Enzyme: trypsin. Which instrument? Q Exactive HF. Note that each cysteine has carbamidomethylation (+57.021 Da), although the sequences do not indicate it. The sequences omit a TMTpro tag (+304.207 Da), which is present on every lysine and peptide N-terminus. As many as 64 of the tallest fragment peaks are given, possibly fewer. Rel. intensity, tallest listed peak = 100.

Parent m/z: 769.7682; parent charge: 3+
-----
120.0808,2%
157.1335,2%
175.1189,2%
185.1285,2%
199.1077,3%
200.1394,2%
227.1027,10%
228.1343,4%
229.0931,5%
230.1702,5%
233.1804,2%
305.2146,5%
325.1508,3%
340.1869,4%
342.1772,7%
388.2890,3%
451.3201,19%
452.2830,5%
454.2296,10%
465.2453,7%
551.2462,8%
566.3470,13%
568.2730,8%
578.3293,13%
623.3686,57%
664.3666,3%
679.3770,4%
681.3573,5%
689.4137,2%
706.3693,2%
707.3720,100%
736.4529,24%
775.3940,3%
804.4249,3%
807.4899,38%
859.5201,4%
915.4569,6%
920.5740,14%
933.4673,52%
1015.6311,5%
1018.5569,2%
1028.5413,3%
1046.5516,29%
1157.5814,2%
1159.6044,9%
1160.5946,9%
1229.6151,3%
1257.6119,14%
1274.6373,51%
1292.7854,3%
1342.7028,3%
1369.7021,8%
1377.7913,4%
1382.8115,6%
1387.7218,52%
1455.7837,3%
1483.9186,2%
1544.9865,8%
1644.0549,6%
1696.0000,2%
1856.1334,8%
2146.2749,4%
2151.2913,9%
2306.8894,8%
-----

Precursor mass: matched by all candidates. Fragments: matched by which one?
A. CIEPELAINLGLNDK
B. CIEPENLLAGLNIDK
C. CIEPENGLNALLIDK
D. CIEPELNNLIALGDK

Answer: D
Count the b and y ions that match: 8 for A, 8 for B, 7 for C and 15 for D.

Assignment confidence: firm
Peak annotations:
| m/z | ion |
|---|---|
| 451.3201 | y1 |
| 566.3470 | y2 |
| 623.3686 | y3 |
| 736.4529 | y4 |
| 807.4899 | y5 |
| 920.5740 | y6 |
| 465.2453 | b1 |
| 578.3293 | b2 |
| 707.3720 | b3 |
| 804.4249 | b4 |
| 933.4673 | b5 |
| 1046.5516 | b6 |
| 1160.5946 | b7 |
| 1274.6373 | b8 |
| 1387.7218 | b9 |
| 915.4569 | b5-H2O |
| 1028.5413 | b6-H2O |
| 1257.6119 | b8-NH3 |
| 1369.7021 | b9-H2O |
| 679.3770 | a3 |
| 1018.5569 | a6 |
| 157.1335 | internal-IA-CO |
| 185.1285 | internal-IA |
| 199.1077 | internal-EP-CO |
| 200.1394 | internal-LN-CO |
| 227.1027 | internal-EP |
| 228.1343 | internal-LN |
| 229.0931 | internal-NN |
| 340.1869 | internal-IEP |
| 342.1772 | internal-LNN |
| 454.2296 | internal-PELN |
| 568.2730 | internal-PELNN |
| 681.3573 | internal-PELNNL |
| 305.2146 | cleaved tag |